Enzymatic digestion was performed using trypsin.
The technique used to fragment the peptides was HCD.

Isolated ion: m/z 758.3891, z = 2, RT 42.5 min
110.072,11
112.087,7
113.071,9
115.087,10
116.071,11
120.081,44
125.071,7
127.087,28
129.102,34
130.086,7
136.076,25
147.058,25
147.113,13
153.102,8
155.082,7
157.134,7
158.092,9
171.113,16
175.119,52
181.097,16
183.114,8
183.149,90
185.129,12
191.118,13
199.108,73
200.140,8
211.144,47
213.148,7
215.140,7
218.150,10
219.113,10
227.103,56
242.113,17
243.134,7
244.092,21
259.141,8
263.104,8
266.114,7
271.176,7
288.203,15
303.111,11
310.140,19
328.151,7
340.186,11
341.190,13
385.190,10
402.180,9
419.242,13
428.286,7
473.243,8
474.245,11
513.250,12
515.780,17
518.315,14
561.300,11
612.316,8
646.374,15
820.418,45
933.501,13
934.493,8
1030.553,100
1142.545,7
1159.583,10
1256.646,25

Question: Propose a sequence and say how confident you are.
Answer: ASTPEPLC[Propionamide]QVMLR
Confidence in the match: strong
Also possible: -

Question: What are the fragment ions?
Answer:
- y1, 175.119
- y2, 288.203
- y3, 419.242
- y4, 518.315
- y5, 646.374
- y6, 820.418
- y7, 933.501
- y8, 1030.553
- y8 2+, 515.780
- y9, 1159.583
- y10, 1256.646
- y1-NH3, 158.092
- y2-NH3, 271.176
- b3-H2O, 242.113
- TPE-H2O internal, 310.140
- TPE internal, 328.151
- EPL internal, 340.186
- PLC[Propionamide] internal, 385.190
- C[Propionamide]QV internal, 402.180
- PLC[Propionamide]Q internal, 513.250
- PLC[Propionamide]QV internal, 612.316
- immonium R-NH3, 112.087

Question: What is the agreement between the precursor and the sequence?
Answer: Since the calculated m/z is 758.3865, the error works out to +3.4 ppm.

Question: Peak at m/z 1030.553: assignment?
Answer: The m/z 1030.553 peak is y8, meaning the last 8 residues (PLCQVMLR), charge 1+.

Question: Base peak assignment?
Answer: Identity of m/z 1030.553: y8 - the last 8 residues (PLCQVMLR), charge 1+.

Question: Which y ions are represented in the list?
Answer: y1, y2, y3, y4, y5, y6, y7, y8, y9 and y10.